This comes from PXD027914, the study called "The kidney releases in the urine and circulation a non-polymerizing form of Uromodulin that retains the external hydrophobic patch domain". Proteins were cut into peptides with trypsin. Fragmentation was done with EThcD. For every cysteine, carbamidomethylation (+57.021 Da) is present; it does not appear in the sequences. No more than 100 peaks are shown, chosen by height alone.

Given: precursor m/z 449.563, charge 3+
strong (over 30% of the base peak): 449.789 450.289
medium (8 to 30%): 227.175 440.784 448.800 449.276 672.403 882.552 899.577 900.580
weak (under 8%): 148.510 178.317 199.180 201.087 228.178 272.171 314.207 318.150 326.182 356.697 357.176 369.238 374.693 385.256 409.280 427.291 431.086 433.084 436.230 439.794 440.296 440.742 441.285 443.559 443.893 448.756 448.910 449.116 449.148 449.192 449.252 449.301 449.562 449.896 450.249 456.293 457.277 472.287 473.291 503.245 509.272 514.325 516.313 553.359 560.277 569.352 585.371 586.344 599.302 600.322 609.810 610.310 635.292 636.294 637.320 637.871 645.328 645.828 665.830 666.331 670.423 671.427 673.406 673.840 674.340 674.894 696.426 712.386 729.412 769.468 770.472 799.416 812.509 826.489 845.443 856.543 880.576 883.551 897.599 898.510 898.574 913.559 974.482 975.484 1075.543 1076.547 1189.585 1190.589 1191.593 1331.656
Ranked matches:
* GAVEEILSVCNR, 99%
Modified residues: only the fixed ones | Chemical formula: C55H95N17O20S | Calculated monoisotopic mass: 1345.6660 Da | Intensity explained: 10% | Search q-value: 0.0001 | Order taken from the database: none
Identified fragments: y5++ at 318.150; b4 at 357.176; y6++ at 374.693; p-H2O+++ at 443.559; p-H2O+++ 13C at 443.893; y3 at 449.192; p+++ at 449.562; p+++ 13C at 449.896; c5 at 503.245; y9++ at 560.277; b6 at 599.302; y10++ at 609.810; y10++ 13C at 610.310; y5 at 635.292; y5 13C at 636.294; z11++ at 637.320; p++ at 673.840; p++ 13C at 674.340; b7 at 712.386; c7 at 729.412; b8 at 799.416; z7 at 845.443; z8 at 974.482; z8 13C at 975.484; c10 at 1075.543; c10 13C at 1076.547; c11 at 1189.585; c11 13C at 1190.589; c11 13C2 at 1191.593
Likely co-fragmented peptide: LLSISLPR (2+), giving b2 at 227.175; y2 at 272.171; b3 at 314.207; y3 at 385.256; b4 at 427.291; y4 at 472.287; b5 at 514.325; y5 at 585.371; y6 at 672.403